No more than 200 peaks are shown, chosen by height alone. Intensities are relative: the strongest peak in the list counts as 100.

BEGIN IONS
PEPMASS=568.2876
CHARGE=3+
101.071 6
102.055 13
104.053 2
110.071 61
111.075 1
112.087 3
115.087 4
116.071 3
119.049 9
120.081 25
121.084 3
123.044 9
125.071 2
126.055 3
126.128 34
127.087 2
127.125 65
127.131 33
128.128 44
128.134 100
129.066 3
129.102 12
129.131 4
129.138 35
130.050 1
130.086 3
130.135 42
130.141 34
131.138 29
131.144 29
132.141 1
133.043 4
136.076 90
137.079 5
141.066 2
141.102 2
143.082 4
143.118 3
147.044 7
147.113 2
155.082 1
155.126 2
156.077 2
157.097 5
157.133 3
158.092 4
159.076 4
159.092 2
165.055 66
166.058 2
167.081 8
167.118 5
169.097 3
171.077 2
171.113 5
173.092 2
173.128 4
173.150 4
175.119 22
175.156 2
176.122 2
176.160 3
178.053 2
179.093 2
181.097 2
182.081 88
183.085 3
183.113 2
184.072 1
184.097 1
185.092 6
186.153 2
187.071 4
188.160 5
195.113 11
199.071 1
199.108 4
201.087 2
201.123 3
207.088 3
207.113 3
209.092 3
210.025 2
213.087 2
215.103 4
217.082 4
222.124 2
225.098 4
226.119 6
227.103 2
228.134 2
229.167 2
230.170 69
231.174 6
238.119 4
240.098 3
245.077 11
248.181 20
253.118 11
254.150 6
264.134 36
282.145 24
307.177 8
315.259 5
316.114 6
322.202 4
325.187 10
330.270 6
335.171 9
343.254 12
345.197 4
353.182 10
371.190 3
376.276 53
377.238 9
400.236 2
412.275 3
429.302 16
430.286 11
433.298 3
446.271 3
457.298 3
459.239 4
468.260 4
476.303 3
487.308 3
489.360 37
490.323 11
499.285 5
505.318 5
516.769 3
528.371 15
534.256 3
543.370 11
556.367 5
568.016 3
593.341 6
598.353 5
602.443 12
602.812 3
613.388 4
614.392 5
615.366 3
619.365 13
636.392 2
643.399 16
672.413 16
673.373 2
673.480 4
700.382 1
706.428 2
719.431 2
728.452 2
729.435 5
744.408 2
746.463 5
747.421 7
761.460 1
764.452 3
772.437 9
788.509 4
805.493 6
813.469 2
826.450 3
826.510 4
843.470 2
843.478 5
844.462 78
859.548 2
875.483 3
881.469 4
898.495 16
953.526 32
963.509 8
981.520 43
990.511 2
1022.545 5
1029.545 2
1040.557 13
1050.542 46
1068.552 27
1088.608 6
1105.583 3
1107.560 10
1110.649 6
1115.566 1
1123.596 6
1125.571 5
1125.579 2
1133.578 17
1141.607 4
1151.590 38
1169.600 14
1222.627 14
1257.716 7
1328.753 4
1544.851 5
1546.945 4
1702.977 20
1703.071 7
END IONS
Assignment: (+229.16)-LSLEGDHSTPPSAY
Chance of being right: 99%
Modified residues: a TMT 6/10/11-plex tag on the N-terminus | Chemical formula: C72[13C]4H116N17[15N]O26 | Mass error: -0.2 ppm | Backbone bonds with an ion: 11 of 13 | Measured neutral mass: 1701.841 Da | Peptide ends: one end was not made by the enzyme
Matched peaks:
mz,ion
102.055,immonium E
110.071,immonium H
111.075,immonium H M+1
126.128,tag reporter
127.125,tag reporter
127.131,tag reporter
128.128,tag reporter
128.134,tag reporter
129.131,tag reporter
129.138,tag reporter
130.135,tag reporter
130.141,tag reporter
131.138,tag reporter
131.144,tag reporter
132.141,tag reporter M+1
136.076,immonium Y
137.079,immonium Y M+1
182.081,y1
183.085,y1 M+1
230.170,intact tag
231.174,intact tag M+1
253.118,y2
264.134,internal PPS-H2O
282.145,internal PPS
315.259,a1
343.254,b1
353.182,internal PPSA
412.275,b2-H2O
430.286,b2
534.256,y5
543.370,b3
672.413,b4
729.435,b5
826.450,b6-H2O
844.462,b6
953.526,a7
963.509,b7-H2O
981.520,b7
1040.557,a8
1050.542,b8-H2O
1068.552,b8
1141.607,a9
1151.590,b9-H2O
1169.600,b9

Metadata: In terms of species, the sample is from Homo sapiens. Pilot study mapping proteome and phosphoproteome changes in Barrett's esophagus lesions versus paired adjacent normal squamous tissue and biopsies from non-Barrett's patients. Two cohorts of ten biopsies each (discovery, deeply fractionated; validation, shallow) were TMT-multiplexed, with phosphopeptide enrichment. Experimental condition: material: esophageal biopsy; multiplexed: Barrett's esophagus, paired adjacent normal and non-Barrett's control biopsies. Protein cleavage by trypsin. These spectra were measured on Q Exactive HF-X. These are deconvoluted peaks, so an ion of higher charge, the precursor included, can appear at its 1+ m/z.